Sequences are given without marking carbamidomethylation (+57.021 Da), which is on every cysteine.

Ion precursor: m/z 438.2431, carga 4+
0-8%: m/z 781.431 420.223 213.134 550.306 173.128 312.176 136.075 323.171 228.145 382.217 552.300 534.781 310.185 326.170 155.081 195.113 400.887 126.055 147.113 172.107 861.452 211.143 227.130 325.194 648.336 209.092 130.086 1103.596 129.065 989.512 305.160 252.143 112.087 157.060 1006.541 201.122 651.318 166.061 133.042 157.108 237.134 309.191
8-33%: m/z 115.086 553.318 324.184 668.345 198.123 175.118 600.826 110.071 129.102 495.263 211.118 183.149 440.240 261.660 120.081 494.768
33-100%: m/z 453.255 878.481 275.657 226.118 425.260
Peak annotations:
m/z 175.118: y_1
m/z 312.176: y_2
m/z 553.318: y_4
m/z 668.345: y_5
m/z 781.431: y_6
m/z 878.481: y_7
m/z 1006.541: y_8
m/z 1103.596: y_9
m/z 552.300: y_9++
m/z 600.826: y_10++
m/z 400.887: y_10+++
m/z 228.145: b_2
m/z 325.194: b_3
m/z 382.217: b_4
m/z 453.255: b_5
m/z 227.130: b_5++
m/z 550.306: b_6
m/z 275.657: b_6++
m/z 324.184: b_7++
m/z 157.108: y_1-H2O
m/z 651.318: y_5-NH3
m/z 861.452: y_7-NH3
m/z 989.512: y_8-NH3
m/z 494.768: y_8-H2O++
m/z 495.263: y_8-NH3++
m/z 211.118: b_2-NH3
m/z 425.260: a_5
m/z 129.065: int. GA
m/z 155.081: int. PG
m/z 183.149: int. PL-CO
m/z 195.113: int. PP
m/z 198.123: int. PQ-CO
m/z 211.143: int. PL
m/z 226.118: int. PQ
m/z 323.171: int. PPQ
m/z 326.170: int. PLD
m/z 420.223: int. PPPQ
m/z 648.336: int. PPQPLD
m/z 110.071: immonium H
m/z 112.087: immonium R-NH3
Top hit: ARPGAPPPQPLDLQHR
Confidence in the match: 99%
Theoretical neutral mass: 1748.9434 Da; Mass error: -0.1 ppm; Organism: Homo sapiens; Order not fixed by the main ion series: A1-R2, L13-Q14

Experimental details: Origin (species): Homo sapiens. Recorded for this sample: material: urine; clinical group: healthy; extract: protein fraction (ultrafiltration retentate, digested); fraction: fraction 7-9; method: LC-MS/MS, Q Exactive. Tandem mass spectra were obtained by HCD.